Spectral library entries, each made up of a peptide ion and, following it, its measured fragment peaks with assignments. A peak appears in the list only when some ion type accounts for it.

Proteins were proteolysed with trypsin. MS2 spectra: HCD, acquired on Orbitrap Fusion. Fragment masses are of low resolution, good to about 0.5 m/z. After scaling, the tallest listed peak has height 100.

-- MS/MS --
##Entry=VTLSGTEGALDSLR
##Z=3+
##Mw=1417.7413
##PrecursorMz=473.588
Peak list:
157.2   13 [y1-18]
173.1   24 [a2]
175.1   45 [y1]
201.2   28 [b2]
271.2   17 [y2-17]
288.2   15 [y2]
375.3   59 [y3]
376.3   16 [y3 13C]
456.3   34 [b10-18^2]
490.4   100 [y4]
491.3   32 [y4 13C]
553.3   12 [y11^2]
603.4   62 [y5]
604.4   23 [y5 13C]
660.4   36 [y13^2]
674.5   13 [y6]
731.5   41 [y7]
732.5   17 [y7 13C]
ID confidence: 0.99

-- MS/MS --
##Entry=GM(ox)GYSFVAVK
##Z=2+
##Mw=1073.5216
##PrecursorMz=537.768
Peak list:
129.1   43 [y1-18]
130.1   46 [y1-17]
136.1   75 [immonium Y]
147.1   59 [y1]
205.1   35 [b2]
246.3   37 [y2]
262.1   18 [b3]
317.3   53 [y3]
416.3   23 [y4]
563.4   27 [y5]
650.4   68 [y6]
659.4   23 [b6]
813.5   17 [y7]
870.6   100 [y8]
871.5   69 [y8 13C]
ID confidence: 0.99

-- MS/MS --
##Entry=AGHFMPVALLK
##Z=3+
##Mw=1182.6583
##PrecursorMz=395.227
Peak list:
110.2   31 [immonium H]
120.1   100 [immonium F]
129.2   46 [b2 or y1-18]
147.2   76 [y1]
187.2   9 [y3^2]
242.2   13 [y2-18]
260.2   71 [y2]
266.1   57 [b3]
373.3   30 [y3]
385.2   28 [a4]
413.2   55 [b4]
414.2   13 [b4 13C]
444.4   79 [y4]
445.3   23 [y4 13C]
543.4   19 [y5]
544.3   82 [b5]
545.3   23 [b5 13C]
640.5   19 [y6]
ID confidence: 0.99

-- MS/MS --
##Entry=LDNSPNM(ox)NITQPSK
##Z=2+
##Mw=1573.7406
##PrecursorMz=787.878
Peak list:
147.2   10 [y1]
229.0   9 [b2]
234.2   11 [y2]
331.3   100 [y3]
343.2   10 [b3]
430.3   19 [b4]
442.3   14 [y4-17]
459.4   9 [y4]
560.3   49 [y5]
561.2   20 [y5 13C]
617.0   26 [y11^2]
673.5   23 [y6]
779.2   19 [precursor-18^2]
1048.7   8 [y9]
1145.6   50 [y10]
1146.6   19 [y10 13C]
ID confidence: 0.99